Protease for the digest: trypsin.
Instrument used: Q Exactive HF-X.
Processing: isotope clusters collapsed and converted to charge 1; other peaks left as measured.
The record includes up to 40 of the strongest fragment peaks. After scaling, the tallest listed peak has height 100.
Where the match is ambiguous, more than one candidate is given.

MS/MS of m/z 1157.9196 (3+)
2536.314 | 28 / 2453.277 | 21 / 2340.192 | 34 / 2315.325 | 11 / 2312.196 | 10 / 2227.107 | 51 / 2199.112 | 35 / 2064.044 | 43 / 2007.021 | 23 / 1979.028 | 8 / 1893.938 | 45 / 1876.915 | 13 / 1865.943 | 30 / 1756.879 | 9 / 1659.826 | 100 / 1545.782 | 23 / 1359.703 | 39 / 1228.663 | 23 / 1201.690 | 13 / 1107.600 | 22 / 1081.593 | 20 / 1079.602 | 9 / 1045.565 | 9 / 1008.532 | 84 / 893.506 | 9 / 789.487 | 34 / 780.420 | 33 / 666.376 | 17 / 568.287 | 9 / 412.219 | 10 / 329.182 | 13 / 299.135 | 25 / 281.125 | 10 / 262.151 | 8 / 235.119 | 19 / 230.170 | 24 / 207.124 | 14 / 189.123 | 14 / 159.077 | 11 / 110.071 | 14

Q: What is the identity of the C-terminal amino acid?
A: L/I (leucine or isoleucine).

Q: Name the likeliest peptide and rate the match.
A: (tmt)-SK(tmt)DYEFMWNPHLGYILTC(cam)PSNLGTGL
Probability correct: 99%
Lower-ranked matches: none close

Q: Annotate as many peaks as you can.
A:
m/z 110.071: imm(H)
m/z 159.077: internal GT
m/z 189.123: y2
m/z 207.124: internal PH-CO
m/z 230.170: cleaved tag
m/z 235.119: internal PH
m/z 281.125: internal PSN-H2O
m/z 299.135: internal PSN
m/z 329.182: y4-H2O
m/z 412.219: internal PSNL
m/z 568.287: internal PHLGY
m/z 789.487: b3
m/z 1081.593: b5
m/z 1228.663: b6
m/z 1359.703: b7
m/z 1545.782: b8
m/z 1659.826: b9
m/z 1756.879: b10
m/z 1865.943: a11
m/z 1876.915: b11-NH3
m/z 1893.938: b11
m/z 1979.028: a12
m/z 2007.021: b12
m/z 2064.044: b13
m/z 2199.112: a14
m/z 2227.107: b14
m/z 2312.196: a15
m/z 2340.192: b15
m/z 2453.277: b16
m/z 2536.314: b17-H2O